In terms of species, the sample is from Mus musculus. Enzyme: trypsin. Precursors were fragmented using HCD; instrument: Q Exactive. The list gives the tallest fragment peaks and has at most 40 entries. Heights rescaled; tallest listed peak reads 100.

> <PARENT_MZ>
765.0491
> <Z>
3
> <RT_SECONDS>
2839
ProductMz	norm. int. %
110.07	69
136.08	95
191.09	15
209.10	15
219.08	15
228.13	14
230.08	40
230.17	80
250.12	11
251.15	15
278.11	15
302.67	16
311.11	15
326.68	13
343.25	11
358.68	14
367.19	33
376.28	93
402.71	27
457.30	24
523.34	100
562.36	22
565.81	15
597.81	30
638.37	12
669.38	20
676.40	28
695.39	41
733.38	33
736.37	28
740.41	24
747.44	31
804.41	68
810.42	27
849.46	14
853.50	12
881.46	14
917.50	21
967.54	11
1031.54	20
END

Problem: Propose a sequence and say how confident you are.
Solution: [+229.1629]-LNM[+15.9949]EAINYM[+15.9949]AADGDFK[+229.1629]
Confidence: almost certain
Lower-ranked matches: none

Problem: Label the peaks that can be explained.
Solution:
136.08  Imm-Y
191.09  int M[+15.9949]A-28
219.08  int M[+15.9949]A
228.13  int IN
230.17  cleaved tag
250.12  int NY-28
278.11  int NY
311.11  int YM[+15.9949]
343.25  b1
376.28  y1
457.30  b2
523.34  y2
638.37  y3
669.38  b4-64
695.39  y4
733.38  b4
740.41  b5-64
804.41  b5
810.42  y5
853.50  b6-64
881.46  y6
917.50  b6
967.54  b7-64
1031.54  b7

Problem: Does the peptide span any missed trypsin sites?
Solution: Count: 0.